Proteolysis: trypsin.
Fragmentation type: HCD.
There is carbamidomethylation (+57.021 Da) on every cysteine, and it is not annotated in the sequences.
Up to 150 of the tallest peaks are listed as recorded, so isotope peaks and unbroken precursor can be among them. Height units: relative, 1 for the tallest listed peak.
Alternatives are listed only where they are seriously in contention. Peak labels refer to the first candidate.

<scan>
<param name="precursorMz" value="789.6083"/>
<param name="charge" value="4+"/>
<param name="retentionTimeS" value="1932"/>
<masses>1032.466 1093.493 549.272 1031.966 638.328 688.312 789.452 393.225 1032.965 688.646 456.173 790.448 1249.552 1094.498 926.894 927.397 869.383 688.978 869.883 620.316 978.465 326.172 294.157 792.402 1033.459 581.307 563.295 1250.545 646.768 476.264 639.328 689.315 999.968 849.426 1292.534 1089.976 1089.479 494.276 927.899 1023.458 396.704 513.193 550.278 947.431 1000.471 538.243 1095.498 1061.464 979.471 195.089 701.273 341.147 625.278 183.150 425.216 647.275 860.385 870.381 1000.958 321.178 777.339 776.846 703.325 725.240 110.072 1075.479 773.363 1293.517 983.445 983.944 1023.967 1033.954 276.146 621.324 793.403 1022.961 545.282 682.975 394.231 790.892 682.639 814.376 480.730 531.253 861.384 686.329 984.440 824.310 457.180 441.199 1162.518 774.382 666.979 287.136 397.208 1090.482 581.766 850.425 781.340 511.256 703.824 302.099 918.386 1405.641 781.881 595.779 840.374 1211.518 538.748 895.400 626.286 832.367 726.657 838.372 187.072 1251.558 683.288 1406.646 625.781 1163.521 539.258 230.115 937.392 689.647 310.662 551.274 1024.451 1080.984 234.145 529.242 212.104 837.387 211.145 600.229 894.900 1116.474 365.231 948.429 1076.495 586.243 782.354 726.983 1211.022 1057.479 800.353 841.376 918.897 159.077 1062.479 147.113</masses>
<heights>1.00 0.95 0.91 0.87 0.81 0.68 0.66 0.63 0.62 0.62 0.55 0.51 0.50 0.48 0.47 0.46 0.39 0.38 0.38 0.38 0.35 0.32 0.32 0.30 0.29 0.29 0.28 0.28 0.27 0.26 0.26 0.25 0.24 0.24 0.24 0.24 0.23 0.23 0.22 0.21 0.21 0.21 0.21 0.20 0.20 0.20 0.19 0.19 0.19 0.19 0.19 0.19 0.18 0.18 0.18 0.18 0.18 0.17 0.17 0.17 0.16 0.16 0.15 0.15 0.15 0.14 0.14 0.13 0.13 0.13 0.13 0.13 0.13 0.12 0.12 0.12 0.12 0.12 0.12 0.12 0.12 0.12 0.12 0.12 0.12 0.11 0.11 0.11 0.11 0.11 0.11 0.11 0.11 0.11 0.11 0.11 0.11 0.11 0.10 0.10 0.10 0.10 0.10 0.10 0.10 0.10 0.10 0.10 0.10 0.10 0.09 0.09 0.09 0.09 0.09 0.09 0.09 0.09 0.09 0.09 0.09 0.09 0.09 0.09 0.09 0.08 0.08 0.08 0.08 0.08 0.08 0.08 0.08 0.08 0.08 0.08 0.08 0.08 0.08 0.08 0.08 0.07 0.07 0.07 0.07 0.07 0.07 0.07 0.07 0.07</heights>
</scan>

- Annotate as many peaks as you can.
  110.07 = imm H | 147.11 = y1 | 159.08 = internal-GE-CO | 183.15 = internal-PL-CO | 187.07 = internal-GE | 195.09 = b2 | 211.15 = internal-PL | 212.10 = internal-GPG | 234.15 = y2 | 276.15 = b3-H2O | 294.16 = b3 | 302.10 = internal-GED | 310.66 = b7-H2O^2 | 321.18 = y3 | 326.17 = internal-DPL | 341.15 = internal-PGGE | 365.23 = a4 | 393.23 = b4 | 394.23 = b4+i | 396.70 = b9^2 | 397.21 = b9^2+i | 425.22 = b10^2 | 441.20 = internal-DPLD | 456.17 = internal-PGGED | 457.18 = internal-PGGED+i | 476.26 = b5-H2O | 480.73 = b11-H2O^2 | 494.28 = b5 | 511.26 = internal-PLDGQ | 538.24 = b12-H2O^2 | 538.75 = b12-H2O^2+i | 549.27 = y5 | 550.28 = y5+i | 563.30 = b6-H2O | 581.31 = b6 | 581.77 = y11^2 | 595.78 = b13^2 | 620.32 = b7-H2O | 621.32 = b7-H2O+i | 625.28 = y12^2 | 625.78 = y12^2+i | 626.29 = y12^2+2i | 638.33 = b7 | 639.33 = b7+i | 686.33 = y6 | 688.31 = y20^3 | 688.65 = y20^3+i | 688.98 = y20^3+2i | 689.32 = y20^3+3i | 703.33 = y14^2 | 703.82 = y14^2+i | 726.66 = y21^3 | 773.36 = y7 | 776.85 = y15^2 | 792.40 = b9 | 793.40 = b9+i | 832.37 = y16-NH3^2 | 837.39 = y17-CH4SO^2 | 849.43 = b10 | 850.43 = b10+i | 869.38 = y17^2 | 869.88 = y17^2+i | 870.38 = y17^2+2i | 894.90 = y18-CH4SO^2 | 895.40 = b19-H2O^2 | 918.39 = y18-NH3^2 | 926.89 = y18^2 | 927.40 = y18^2+i | 927.90 = y18^2+2i | 947.43 = y9 | 948.43 = y9+i | 978.47 = b11 | 979.47 = b11+i | 983.45 = y19^2 | 983.94 = y19^2+i | 984.44 = y19^2+2i | 999.97 = y20-CH4SO^2 | 1000.47 = y20-CH4SO^2+i | 1022.96 = y20-H2O^2 | 1023.46 = y20-NH3^2 | 1023.97 = y20-NH3^2+i | 1031.97 = y20^2 | 1032.47 = y20^2+i | 1032.97 = y20^2+2i | 1033.46 = y20^2+3i | 1057.48 = y21-CH4SO^2 | 1061.46 = y10 | 1075.48 = b12-H2O | 1089.48 = y21^2 | 1089.98 = y21^2+i | 1090.48 = y21^2+2i | 1093.49 = b12 | 1094.50 = b12+i | 1095.50 = b12+2i | 1162.52 = y11 | 1163.52 = y11+i | 1211.02 = y24^2 | 1211.52 = y24^2+i | 1249.55 = y12 | 1250.55 = y12+i | 1251.56 = y12+2i | 1405.64 = y14 | 1406.65 = y14+i

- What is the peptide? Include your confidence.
  #1 HGVVTSGPGGEDPLDGQM(ox)GVSTNSSSHPMSSK	0.99

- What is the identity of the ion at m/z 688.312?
  Ion: y20^3. m/z: 688.312. Corresponds to the last 20 residues (PLDGQMGVSTNSSSHPMSSK), charge 3+.

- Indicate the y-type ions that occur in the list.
  y1, y2, y3, y5, y6, y7, y9, y10, y11, y12, y14, y15, y17, y18, y19, y20, y21 and y24.